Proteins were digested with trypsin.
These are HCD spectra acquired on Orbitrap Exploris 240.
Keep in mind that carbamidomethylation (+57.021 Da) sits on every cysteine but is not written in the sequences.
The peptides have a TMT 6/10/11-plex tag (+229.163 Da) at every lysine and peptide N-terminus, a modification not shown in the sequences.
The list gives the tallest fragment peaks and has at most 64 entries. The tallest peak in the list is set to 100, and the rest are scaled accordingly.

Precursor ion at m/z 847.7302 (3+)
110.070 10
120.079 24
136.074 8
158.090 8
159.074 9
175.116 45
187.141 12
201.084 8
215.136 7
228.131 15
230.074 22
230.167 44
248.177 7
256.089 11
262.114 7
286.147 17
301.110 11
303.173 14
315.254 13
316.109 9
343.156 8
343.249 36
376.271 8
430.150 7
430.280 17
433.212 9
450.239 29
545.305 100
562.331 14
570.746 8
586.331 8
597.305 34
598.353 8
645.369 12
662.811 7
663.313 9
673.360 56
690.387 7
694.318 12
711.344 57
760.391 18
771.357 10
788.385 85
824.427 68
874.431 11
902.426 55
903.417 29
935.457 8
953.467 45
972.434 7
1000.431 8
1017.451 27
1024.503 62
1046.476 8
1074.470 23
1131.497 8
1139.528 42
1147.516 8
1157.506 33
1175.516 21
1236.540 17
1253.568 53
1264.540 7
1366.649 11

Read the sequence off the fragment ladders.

Precursor m/z = 847.7302, charge = 3+, neutral mass = 2540.169 Da.

y ladder (C-terminus first), start = water + proton (19.018):
y1 175.116: +156.098 = R
y2 303.173: +128.057 = Q
y3 450.239: +147.066 = F
y4 597.305: +147.066 = F
y5 711.344: +114.039 = N
y6 824.427: +113.083 = L/I
y7 953.467: +129.040 = E
y8 1024.503: +71.036 = A
y9 1139.528: +115.025 = D
y10 1253.568: +114.040 = N
y11 1366.649: +113.081 = L/I
From the end of the y ladder to the whole peptide (MH+): 1174.53 = a gap of unknown composition

b series read N-terminus first; origin at a proton (1.007):
b1 343.249: +342.242 = L/I with the terminal +229.16
b2 430.280: +87.031 = S
b3 545.305: +115.025 = D
b4 673.360: +128.055 = Q
b5 788.385: +115.025 = D
b6 902.426: +114.041 = N
b7 1017.451: +115.025 = D
b8 1074.470: +57.019 = G
b9 1175.516: +101.046 = T

matched_peptide = ISDQDNDGTLNDAELNFFQR; calculated_mass = 2540.198 Da. The ladders do not distinguish L from I.

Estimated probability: 99%
Fragment annotation: F immonium at 120.079; y1-NH3 at 158.090; internal-GT at 159.074; y1 at 175.116; internal-TL-CO at 187.141; internal-AE at 201.084; internal-TL at 215.136; internal-LN at 228.131; internal-DN at 230.074; cleaved tag at 230.167; internal-NF at 262.114; y2-NH3 at 286.147; internal-NDA at 301.110; y2 at 303.173; a1 at 315.254; internal-DAE at 316.109; internal-LND at 343.156; b1 at 343.249; internal-NDAE at 430.150; b2 at 430.280; y3-NH3 at 433.212; y3 at 450.239; b3 at 545.305; y4 at 597.305; a4 at 645.369; b4 at 673.360; y5-NH3 at 694.318; y5 at 711.344; a5 at 760.391; b5-NH3 at 771.357; b5 at 788.385; y6 at 824.427; a6 at 874.431; b6 at 902.426; y7-H2O at 935.457; y7 at 953.467; b7-NH3 at 1000.431; b7 at 1017.451; y8 at 1024.503; a8 at 1046.476; b8 at 1074.470; y9 at 1139.528; a9 at 1147.516; b9-H2O at 1157.506; b9 at 1175.516; y10-NH3 at 1236.540; y10 at 1253.568; y11 at 1366.649